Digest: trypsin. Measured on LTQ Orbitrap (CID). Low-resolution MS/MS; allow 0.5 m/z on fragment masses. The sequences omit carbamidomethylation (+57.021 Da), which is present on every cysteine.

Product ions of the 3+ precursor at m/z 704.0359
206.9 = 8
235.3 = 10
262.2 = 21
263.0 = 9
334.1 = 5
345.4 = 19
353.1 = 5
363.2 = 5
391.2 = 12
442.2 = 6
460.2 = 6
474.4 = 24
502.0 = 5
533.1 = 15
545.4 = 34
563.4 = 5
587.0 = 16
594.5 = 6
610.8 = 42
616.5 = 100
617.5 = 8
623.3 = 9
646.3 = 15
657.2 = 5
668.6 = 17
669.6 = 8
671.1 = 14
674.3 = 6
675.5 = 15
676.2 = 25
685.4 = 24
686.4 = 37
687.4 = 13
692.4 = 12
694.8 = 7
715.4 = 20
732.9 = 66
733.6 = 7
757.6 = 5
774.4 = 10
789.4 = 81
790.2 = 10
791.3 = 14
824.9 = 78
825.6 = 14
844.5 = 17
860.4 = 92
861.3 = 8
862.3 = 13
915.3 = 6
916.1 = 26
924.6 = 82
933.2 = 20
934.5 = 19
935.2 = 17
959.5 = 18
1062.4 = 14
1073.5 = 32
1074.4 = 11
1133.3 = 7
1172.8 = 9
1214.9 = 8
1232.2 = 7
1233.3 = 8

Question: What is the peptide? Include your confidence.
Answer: VYQAALNYNSAVIKDDAVR [0.99]

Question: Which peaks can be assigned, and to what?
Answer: 363.2: a3+, 391.2: b3+, 442.2: y4-H2O+, 460.2: y4+, 533.1: b5+, 594.5: y11++, 646.3: b6+, 671.1: y18+++, 676.2: y12++, 732.9: y13++, 789.4: y14++, 824.9: y15++, 860.4: y16++, 924.6: y17++, 959.5: b18-H2O++, 1073.5: y10+, 1074.4: y10+ isotope